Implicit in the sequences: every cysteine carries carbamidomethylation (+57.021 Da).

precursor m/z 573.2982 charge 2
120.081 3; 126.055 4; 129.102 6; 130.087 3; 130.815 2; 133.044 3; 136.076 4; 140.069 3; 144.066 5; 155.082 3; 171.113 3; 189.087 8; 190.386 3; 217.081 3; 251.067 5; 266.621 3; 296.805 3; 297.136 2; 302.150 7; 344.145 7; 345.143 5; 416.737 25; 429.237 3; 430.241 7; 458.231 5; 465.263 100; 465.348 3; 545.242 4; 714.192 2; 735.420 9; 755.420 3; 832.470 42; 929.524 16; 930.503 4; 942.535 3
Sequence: DTPPGQYLVR - 0.85
PTMs: none
Chemical formula: C51H80N14O16
Calculated monoisotopic mass: 1144.5877 Da
Intensity explained: 68%
Cleavages seen: 3 of 9
Neutral mass: 1144.582 Da
Residues the ladder does not order: D1-T2, G5-R10
Peak annotations: y6+ at 735.420, y7+ at 832.470, y7++ at 416.737, y8+ at 929.524, y8++ at 465.263, b2+ at 217.081, a2+ at 189.087, int(PG) at 155.082, imm(Y) at 136.076

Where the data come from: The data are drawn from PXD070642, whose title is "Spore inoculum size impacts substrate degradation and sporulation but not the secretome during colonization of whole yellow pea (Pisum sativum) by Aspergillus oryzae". Organisms in this study: Lathyrus oleraceus and Aspergillus oryzae RIB40. Recorded for this sample: material: aqueous extract of colonized pea; time: 7 days; medium: whole yellow pea (solid-state fermentation). For digestion, trypsin was used. Note that the instrument was Orbitrap Exploris 480.